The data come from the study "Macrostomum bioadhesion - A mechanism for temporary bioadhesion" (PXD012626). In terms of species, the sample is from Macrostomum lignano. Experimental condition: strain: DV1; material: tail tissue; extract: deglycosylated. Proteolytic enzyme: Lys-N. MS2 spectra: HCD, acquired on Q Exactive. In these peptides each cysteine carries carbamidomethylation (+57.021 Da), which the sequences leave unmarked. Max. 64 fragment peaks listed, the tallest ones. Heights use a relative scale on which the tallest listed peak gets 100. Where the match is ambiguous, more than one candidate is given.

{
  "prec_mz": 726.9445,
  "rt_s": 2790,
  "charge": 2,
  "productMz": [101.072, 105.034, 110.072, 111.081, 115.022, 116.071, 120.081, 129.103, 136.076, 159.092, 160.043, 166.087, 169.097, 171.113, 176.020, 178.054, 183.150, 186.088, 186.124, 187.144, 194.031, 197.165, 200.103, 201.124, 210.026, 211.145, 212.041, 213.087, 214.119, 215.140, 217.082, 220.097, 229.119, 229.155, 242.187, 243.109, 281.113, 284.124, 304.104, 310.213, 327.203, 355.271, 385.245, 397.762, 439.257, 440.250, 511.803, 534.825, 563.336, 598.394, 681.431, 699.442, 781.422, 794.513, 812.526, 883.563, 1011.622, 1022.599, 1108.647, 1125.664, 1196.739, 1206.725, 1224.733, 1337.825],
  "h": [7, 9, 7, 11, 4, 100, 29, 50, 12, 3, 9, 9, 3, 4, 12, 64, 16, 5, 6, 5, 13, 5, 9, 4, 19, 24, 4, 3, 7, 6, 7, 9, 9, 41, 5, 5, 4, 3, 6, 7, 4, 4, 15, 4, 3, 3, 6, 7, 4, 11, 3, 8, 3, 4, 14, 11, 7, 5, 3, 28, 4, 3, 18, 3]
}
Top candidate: KLLSGVTIAQGGVLP
Conf.: 99%
Other possibilities: none
Error: +2.3 ppm
Explained intensity: 52%
Observed mass: 1451.874 Da
Residues the ladder does not order: K1-L2, S4-V6
Peaks accounted for: 101.072: imm(Q); 116.071: y1; 186.088: int(QG); 187.144: int(TI-CO); 200.103: int(AQ); 201.124: int(LS); 211.145: y2-H2O; 214.119: int(GGV); 215.140: int(TI); 229.155: y2; 242.187: b2; 243.109: int(QGG); 310.213: y3-H2O; 327.203: int(GGVL); 355.271: b3; 385.245: y4; 397.762: b8-H2O++; 534.825: b11++; 563.336: b12++; 598.394: b6; 681.431: b7-H2O; 699.442: b7; 794.513: b8-H2O; 812.526: b8; 883.563: b9; 1011.622: b10; 1108.647: b12-NH3; 1125.664: b12; 1196.739: a13; 1206.725: b13-H2O; 1224.733: b13; 1337.825: b14